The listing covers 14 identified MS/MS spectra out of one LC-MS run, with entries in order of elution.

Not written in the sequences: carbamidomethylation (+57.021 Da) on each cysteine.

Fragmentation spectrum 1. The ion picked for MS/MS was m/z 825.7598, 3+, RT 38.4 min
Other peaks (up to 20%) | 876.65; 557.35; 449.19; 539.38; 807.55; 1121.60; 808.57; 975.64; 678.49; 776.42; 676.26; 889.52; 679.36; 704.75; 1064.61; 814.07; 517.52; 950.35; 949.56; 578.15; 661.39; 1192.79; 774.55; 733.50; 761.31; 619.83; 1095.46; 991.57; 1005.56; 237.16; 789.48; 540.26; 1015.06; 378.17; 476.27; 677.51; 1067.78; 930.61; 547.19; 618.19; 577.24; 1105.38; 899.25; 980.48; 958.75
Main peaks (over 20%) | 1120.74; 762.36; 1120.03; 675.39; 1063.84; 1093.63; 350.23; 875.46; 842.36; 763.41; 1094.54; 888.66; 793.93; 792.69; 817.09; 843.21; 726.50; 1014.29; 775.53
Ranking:
* VHLVETIGAAGAHVGQSDTDVATAR (0.99)
Error: +2.5 ppm
Marked peaks: 517.52: y5, 733.50: y7, 1120.74: y11, 814.07: y17(2+), 842.36: y18(2+), 899.25: y19(2+), 949.56: y20(2+), 1014.29: y21(2+), 237.16: b2, 350.23: b3, 792.69: b7, 991.57: b10, 678.49: b14(2+), 980.48: b20(2+), 774.55: b7-18, 1063.84: y10 or y22(2+), 1120.03: y23(2+) or b12, 1121.60: y11 13C

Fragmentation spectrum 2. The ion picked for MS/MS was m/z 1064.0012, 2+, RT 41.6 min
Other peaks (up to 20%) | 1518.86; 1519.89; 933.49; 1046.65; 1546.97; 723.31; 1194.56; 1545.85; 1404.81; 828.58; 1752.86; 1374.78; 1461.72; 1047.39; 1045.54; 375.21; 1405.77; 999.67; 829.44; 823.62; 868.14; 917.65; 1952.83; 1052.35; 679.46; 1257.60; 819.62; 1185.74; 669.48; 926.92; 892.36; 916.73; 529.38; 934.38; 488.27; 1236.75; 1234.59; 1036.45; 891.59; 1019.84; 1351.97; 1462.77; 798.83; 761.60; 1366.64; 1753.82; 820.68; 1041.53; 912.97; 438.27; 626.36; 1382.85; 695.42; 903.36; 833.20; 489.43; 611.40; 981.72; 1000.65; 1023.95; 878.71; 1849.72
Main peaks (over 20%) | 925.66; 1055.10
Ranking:
* YNPPHGGPASTDATSWIAER (0.99)
Error: +2.9 ppm
Marked peaks: 488.27: y4, 933.49: y8, 1236.75: y11, 1404.81: y13, 1461.72: y14, 1518.86: y15, 828.58: y16(2+), 925.66: y18(2+), 723.31: b7, 891.59: b9, 1194.56: b12, 1366.64: b14, 1952.83: b19, 695.42: a7, 1055.10: parent-18(2+), 934.38: y8 13C, 1405.77: y13 13C, 1462.77: y14 13C, 1519.89: y15 13C

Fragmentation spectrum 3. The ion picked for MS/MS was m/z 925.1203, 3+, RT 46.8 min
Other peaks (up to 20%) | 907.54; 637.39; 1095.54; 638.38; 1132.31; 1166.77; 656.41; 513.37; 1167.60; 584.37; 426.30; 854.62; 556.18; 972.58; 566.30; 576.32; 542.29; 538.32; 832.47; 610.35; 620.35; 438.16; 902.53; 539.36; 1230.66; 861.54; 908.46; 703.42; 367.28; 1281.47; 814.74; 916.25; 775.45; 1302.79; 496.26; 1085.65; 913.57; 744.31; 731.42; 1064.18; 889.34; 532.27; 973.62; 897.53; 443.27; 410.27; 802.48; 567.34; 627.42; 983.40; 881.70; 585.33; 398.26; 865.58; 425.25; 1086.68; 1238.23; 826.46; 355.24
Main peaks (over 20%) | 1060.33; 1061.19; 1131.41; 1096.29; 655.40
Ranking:
* LVTQAAAPGQM[+15.9949]VAVDSEHSAFAQCLR (0.90)
Error: +2.4 ppm
Marked peaks: 576.32: y4, 1060.33: y19(2+), 1095.54: y20(2+), 1131.41: y21(2+), 1230.66: y23(2+), 513.37: b5, 584.37: b6, 655.40: b7, 1064.18: b21(2+), 496.26: b5-17, 566.30: b6-18, 637.39: b7-18, 567.34: b6-18 13C, 585.33: b6 13C, 656.41: b7 13C

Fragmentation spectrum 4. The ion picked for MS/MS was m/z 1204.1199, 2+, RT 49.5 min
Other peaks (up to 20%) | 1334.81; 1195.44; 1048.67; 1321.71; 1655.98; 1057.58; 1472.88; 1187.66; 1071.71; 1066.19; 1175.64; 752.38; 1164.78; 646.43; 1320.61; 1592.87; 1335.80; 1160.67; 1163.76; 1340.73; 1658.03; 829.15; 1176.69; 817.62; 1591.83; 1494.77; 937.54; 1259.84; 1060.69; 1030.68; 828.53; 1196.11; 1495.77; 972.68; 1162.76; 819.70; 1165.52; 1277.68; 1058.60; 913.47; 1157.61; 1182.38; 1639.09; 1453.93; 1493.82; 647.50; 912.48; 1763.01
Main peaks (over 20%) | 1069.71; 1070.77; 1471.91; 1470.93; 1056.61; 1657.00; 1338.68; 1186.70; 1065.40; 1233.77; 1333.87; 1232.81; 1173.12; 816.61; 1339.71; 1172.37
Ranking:
* YDSLASDGKHTYPGVGISLGLTR (0.90)
Error: +3.0 ppm
Marked peaks: 646.43: y6, 816.61: y8, 972.68: y10, 1069.71: y11, 1232.81: y12, 1333.87: y13, 1470.93: y14, 1655.98: y16, 828.53: y16(2+), 1065.40: y21(2+), 752.38: b7, 937.54: b9, 1175.64: b11, 1338.68: b12, 1591.83: b15, 1453.93: y14-17, 1639.09: y16-17, 1056.61: b10-18, 1157.61: b11-18, 1320.61: b12-18, 1321.71: b12-17, 1195.44: parent-18(2+), 647.50: y6 13C, 817.62: y8 13C, 1070.77: y11 13C, 1176.69: b11 13C, 1334.81: y13 13C, 1339.71: b12 13C, 1471.91: y14 13C, 1592.87: b15 13C

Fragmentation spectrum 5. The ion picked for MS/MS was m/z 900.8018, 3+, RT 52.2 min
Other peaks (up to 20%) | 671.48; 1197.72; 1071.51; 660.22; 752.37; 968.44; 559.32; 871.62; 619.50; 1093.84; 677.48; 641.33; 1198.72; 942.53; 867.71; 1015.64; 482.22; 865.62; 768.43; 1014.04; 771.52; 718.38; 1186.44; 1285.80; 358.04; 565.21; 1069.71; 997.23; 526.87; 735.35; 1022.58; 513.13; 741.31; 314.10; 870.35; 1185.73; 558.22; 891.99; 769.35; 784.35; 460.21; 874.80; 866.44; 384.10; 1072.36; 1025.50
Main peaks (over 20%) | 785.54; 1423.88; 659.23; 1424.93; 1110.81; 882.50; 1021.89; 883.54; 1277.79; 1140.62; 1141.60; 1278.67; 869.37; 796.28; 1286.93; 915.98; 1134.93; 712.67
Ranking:
* KGGDEGDPIVTAHPESPAAQAIVELAK (0.99)
Error: +2.6 ppm
Marked peaks: 460.21: y4, 559.32: y5, 871.62: y8, 942.53: y9, 1110.81: y11, 1197.72: y12, 1423.88: y14, 712.67: y14(2+), 1021.89: y20(2+), 1286.93: y26(2+), 358.04: b4, 659.23: b7, 869.37: b9, 968.44: b10, 1069.71: b11, 1140.62: b12, 752.37: b15(2+), 796.28: b16(2+), 1071.51: b22(2+), 1185.73: b24(2+), 641.33: b7-18, 1277.79: b26(2+) or b13, 660.22: b7 13C, 870.35: b9 13C, 1198.72: y12 13C, 1424.93: y14 13C

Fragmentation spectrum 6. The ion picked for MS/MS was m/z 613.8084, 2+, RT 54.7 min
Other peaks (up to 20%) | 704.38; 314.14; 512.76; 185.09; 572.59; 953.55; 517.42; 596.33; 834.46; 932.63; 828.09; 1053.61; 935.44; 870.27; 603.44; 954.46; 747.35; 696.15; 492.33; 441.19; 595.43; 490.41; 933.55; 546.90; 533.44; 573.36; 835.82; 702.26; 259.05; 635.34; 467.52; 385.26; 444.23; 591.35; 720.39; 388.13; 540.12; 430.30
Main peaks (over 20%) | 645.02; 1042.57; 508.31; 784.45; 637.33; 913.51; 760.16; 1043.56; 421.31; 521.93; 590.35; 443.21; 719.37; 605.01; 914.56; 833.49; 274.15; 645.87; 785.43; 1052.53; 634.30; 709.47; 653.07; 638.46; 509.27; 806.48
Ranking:
* AIEEFESFVR (0.99)
Error: +3.5 ppm
Marked peaks: 274.15: y2, 421.31: y3, 508.31: y4, 637.33: y5, 784.45: y6, 913.51: y7, 1042.57: y8, 521.93: y8(2+), 185.09: b2, 314.14: b3, 443.21: b4, 590.35: b5, 719.37: b6, 806.48: b7, 953.55: b8, 1052.53: b9, 935.44: b8-18, 605.01: parent-18(2+), 444.23: b4 13C, 509.27: y4 13C, 591.35: b5 13C, 638.46: y5 13C, 720.39: b6 13C, 785.43: y6 13C, 914.56: y7 13C, 954.46: b8 13C, 1043.56: y8 13C, 1053.61: b9 13C

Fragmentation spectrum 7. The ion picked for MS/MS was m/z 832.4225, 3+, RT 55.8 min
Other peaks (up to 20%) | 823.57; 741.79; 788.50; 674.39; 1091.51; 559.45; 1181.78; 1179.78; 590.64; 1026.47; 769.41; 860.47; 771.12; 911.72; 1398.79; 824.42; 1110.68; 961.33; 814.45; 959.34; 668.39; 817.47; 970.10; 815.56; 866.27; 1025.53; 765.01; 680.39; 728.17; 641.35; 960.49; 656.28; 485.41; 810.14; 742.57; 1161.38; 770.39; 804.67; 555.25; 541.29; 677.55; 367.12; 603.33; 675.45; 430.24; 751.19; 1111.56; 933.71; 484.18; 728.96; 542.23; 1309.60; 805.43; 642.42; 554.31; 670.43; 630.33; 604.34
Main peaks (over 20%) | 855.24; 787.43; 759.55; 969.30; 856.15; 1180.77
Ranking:
* VSQMLDIPEEPAGEERDIIPTR (0.90)
Error: +3.3 ppm
Marked peaks: 677.55: y12(2+), 741.79: y13(2+), 855.24: y15(2+), 911.72: y16(2+), 969.30: y17(2+), 1025.53: y18(2+), 1091.51: y19(2+), 559.45: b5, 674.39: b6, 787.43: b7, 1161.38: b21(2+), 541.29: b5-18, 769.41: b7-18, 759.55: a7, 1110.68: b20(2+) or y9-18, 788.50: b7 13C

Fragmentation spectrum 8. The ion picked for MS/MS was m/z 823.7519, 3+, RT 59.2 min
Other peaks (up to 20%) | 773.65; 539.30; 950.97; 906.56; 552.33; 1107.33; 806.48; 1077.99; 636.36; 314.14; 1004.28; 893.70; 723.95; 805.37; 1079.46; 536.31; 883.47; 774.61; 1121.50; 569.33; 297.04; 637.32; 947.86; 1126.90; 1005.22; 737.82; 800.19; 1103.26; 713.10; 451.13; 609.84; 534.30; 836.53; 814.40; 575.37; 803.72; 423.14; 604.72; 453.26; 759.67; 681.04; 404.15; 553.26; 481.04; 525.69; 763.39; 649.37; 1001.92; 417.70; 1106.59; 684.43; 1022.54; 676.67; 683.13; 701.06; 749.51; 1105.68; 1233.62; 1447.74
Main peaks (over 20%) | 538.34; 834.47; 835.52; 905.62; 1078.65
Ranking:
* RAGADVVIVAAHTGEEYQQEPTK (0.90)
Error: +1.7 ppm
Marked peaks: 1022.54: y8, 723.95: y12(2+), 950.97: y17(2+), 1121.50: y21(2+), 1447.74: b15, 453.26: b5-18, 552.33: b6-18

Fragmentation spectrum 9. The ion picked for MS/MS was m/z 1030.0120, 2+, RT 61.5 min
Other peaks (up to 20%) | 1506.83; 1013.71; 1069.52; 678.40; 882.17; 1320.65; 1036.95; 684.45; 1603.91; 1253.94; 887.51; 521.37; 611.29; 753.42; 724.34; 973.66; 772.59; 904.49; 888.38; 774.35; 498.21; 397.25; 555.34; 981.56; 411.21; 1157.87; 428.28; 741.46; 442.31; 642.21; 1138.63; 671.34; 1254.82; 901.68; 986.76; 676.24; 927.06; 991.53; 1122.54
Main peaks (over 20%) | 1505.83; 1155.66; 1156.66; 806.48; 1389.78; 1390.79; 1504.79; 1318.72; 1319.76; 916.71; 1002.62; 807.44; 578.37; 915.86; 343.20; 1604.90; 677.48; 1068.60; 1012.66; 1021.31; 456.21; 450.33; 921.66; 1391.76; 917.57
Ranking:
* IDNLVDAYSFDEVGAFRK (0.99)
Error: +1.8 ppm
Marked peaks: 450.33: y3, 521.37: y4, 578.37: y5, 677.48: y6, 806.48: y7, 921.66: y8, 1068.60: y9, 1155.66: y10, 1318.72: y11, 1389.78: y12, 1504.79: y13, 1603.91: y14, 915.86: y16(2+), 343.20: b3, 456.21: b4, 555.34: b5, 741.46: b7, 904.49: b8, 991.53: b9, 1138.63: b10, 724.34: b7-17, 887.51: b8-17, 428.28: a4, 973.66: y17(2+) or b9-18, 1021.31: parent-18(2+), 807.44: y7 13C, 1069.52: y9 13C, 1319.76: y11 13C, 1390.79: y12 13C

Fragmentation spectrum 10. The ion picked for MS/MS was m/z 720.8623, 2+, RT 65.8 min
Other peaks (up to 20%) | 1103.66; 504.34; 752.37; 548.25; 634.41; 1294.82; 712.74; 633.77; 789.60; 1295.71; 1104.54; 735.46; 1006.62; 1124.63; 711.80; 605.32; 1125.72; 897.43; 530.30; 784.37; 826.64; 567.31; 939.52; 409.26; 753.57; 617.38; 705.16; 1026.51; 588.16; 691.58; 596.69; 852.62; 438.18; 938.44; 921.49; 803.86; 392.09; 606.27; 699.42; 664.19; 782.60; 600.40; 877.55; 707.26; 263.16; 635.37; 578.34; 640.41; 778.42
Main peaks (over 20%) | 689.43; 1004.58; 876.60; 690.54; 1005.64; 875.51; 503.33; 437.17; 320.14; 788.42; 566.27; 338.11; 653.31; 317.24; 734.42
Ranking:
* SSYVESVWWGLK (0.99)
Error: +1.1 ppm
Marked peaks: 317.24: y3, 503.33: y4, 689.43: y5, 788.42: y6, 875.51: y7, 1004.58: y8, 1103.66: y9, 633.77: y10(2+), 338.11: b3, 437.17: b4, 566.27: b5, 653.31: b6, 752.37: b7, 938.44: b8, 1124.63: b9, 320.14: b3-18, 548.25: b5-18, 734.42: b7-18, 409.26: a4, 711.80: parent-18(2+), 438.18: b4 13C, 504.34: y4 13C, 567.31: b5 13C, 690.54: y5 13C, 789.60: y6 13C, 1005.64: y8 13C, 1104.54: y9 13C, 1125.72: b9 13C

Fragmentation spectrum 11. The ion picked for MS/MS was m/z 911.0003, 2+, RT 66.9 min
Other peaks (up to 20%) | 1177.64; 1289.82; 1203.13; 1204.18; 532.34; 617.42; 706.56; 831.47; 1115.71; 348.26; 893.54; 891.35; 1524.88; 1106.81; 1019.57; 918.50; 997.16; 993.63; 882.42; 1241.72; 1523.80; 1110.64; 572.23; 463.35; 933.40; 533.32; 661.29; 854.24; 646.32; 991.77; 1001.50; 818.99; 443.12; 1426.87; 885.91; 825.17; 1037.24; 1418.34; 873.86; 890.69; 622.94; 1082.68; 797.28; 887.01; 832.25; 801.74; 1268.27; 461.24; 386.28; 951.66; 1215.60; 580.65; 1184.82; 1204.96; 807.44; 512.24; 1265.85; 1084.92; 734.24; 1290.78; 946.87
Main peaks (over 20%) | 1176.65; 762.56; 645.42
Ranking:
* LALPHLPEEDFLTAVR (0.90)
Error: +1.5 ppm
Marked peaks: 706.56: y6, 1176.65: y10, 1289.82: y11, 1426.87: y12, 1523.80: y13, 762.56: y13(2+), 818.99: y14(2+), 532.34: b5, 645.42: b6, 1115.71: b10, 617.42: a6, 533.32: b5 13C, 646.32: b6 13C, 1177.64: y10 13C, 1290.78: y11 13C

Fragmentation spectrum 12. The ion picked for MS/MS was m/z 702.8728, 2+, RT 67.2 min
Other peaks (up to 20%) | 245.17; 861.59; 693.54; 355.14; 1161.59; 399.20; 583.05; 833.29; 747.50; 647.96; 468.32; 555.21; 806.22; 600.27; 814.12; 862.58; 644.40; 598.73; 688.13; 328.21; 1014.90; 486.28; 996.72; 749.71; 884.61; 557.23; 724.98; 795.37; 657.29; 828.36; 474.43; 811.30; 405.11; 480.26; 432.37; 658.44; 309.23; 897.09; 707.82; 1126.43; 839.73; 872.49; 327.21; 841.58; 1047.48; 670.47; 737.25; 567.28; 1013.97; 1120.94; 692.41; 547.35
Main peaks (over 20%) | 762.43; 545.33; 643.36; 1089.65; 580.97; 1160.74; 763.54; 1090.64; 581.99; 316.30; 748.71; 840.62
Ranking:
* LMAPMVPFITER (0.90)
Error: +0.4 ppm
Marked peaks: 762.43: y6, 861.59: y7, 1089.65: y9, 545.33: y9(2+), 1160.74: y10, 580.97: y10(2+), 245.17: b2, 316.30: b3, 643.36: b6, 644.40: b6 13C, 763.54: y6 13C, 862.58: y7 13C, 1090.64: y9 13C, 1161.59: y10 13C

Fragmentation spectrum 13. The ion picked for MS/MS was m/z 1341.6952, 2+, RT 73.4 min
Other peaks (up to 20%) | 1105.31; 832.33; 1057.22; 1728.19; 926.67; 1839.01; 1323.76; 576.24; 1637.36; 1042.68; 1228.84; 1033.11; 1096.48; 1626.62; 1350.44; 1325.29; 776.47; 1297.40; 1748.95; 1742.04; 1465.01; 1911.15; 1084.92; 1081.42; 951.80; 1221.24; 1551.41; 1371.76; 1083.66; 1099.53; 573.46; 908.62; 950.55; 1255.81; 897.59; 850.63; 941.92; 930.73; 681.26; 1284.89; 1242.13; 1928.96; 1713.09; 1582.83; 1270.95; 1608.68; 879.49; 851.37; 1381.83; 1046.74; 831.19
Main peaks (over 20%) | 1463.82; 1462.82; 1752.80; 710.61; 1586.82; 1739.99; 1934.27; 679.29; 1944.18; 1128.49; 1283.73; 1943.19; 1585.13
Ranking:
* VDLVPTDGFLYPNAVLEEHGILDR (0.90)
Error: +2.1 ppm
Marked peaks: 573.46: y5, 710.61: y6, 1081.42: y9, 1462.82: y13, 1943.19: y17, 950.55: y8-18, 926.67: b9-18, 1944.18: y17 13C

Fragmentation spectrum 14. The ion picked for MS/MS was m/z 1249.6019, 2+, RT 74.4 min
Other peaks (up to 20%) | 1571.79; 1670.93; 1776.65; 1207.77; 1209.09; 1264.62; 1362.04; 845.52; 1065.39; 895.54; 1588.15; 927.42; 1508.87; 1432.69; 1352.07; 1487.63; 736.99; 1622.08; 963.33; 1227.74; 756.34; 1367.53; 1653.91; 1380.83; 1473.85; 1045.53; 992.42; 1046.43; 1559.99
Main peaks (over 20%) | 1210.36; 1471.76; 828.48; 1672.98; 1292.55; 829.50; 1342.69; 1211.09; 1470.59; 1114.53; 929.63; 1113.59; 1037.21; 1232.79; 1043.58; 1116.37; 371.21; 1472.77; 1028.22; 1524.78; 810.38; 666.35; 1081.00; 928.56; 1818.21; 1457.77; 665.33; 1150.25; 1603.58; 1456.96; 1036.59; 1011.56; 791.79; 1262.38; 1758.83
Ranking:
* TVNLPESSTVEDIADVYM[+15.9949]QGWK (0.90)
Error: +8.4 ppm
Marked peaks: 665.33: y5, 927.42: y7, 1113.59: y9, 1470.59: y12, 929.63: b9, 1456.96: b14, 1571.79: b15, 1011.56: b10-17, 810.38: b8-18 or y6-18, 828.48: y6 or b8, 1653.91: b16-17 or y14-17, 1670.93: y14 or b16, 1457.77: b14 13C

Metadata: The sample was obtained from Cutibacterium granulosum DSM 20700. Protein digestion was performed with trypsin. These are CID spectra acquired on Orbitrap Fusion Lumos. Fragment m/z values are accurate only to about 0.5.